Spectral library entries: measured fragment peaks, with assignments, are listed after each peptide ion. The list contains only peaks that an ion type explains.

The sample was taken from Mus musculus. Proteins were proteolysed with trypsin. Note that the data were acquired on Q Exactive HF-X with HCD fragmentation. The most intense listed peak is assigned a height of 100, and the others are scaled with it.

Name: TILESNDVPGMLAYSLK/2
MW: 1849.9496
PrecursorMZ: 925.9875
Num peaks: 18
129.102 9 y(1)-H2O
136.076 6 Y immonium
187.144 34 a(2)
215.139 46 b(2)
328.223 14 b(3)
347.230 6 y(3)
457.268 6 b(4)
510.296 9 y(4)
581.330 10 y(5)
694.408 6 y(6)
773.371 8 b(7)
810.398 11 y(15)-NH3 2+
979.529 100 y(9)
1078.596 14 y(10)
1193.627 8 y(11)
1307.660 9 y(12)
1394.701 17 y(13)
1523.755 8 y(14)
Estimated confidence: firm